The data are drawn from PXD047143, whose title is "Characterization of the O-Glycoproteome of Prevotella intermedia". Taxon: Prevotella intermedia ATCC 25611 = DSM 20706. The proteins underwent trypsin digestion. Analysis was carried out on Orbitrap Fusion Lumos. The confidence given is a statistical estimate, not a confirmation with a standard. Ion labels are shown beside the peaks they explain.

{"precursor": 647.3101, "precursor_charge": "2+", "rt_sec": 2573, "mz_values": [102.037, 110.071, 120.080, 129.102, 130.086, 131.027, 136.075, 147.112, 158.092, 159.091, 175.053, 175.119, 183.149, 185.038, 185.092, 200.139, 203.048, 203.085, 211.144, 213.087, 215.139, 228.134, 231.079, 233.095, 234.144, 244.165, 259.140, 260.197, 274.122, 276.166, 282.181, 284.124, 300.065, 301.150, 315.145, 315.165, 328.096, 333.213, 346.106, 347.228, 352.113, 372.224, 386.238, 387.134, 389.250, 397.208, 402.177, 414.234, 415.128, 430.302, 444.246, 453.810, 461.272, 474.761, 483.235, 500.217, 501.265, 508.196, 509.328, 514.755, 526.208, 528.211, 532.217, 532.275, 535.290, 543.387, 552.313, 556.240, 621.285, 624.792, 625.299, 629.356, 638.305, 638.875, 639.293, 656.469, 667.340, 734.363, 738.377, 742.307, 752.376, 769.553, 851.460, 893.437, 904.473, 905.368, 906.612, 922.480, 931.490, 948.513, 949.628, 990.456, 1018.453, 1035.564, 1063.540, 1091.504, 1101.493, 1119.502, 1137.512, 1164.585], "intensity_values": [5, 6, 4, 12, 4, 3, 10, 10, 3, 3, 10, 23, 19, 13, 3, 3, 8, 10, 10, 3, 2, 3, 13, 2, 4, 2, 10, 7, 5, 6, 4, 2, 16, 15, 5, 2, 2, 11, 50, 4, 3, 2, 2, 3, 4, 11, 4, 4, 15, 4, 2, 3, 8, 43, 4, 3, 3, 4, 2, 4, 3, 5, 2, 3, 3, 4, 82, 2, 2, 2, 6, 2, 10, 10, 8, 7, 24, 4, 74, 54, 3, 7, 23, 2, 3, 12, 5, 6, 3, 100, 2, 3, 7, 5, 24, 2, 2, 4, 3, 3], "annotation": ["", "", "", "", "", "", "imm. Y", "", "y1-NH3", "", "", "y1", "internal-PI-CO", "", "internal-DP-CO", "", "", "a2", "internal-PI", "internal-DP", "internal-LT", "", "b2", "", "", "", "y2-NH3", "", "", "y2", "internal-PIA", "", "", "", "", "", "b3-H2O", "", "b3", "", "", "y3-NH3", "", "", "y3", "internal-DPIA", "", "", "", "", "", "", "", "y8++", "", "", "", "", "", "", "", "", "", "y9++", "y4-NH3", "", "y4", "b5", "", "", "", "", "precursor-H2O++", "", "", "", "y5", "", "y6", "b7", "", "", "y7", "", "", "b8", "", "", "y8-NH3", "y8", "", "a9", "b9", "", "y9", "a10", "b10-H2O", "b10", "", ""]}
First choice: M[Oxidation]T[Dehydrated]DPIADYLTR [90%]
Theoretical neutral mass: 1292.6071 Da | Error: -1.1 ppm | Intensity explained: 67% | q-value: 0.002 | Protein match: Small ribosomal subunit protein uS8 (rpsH, A0A0S3UJH9) | Precursor neutral mass: 1292.606 Da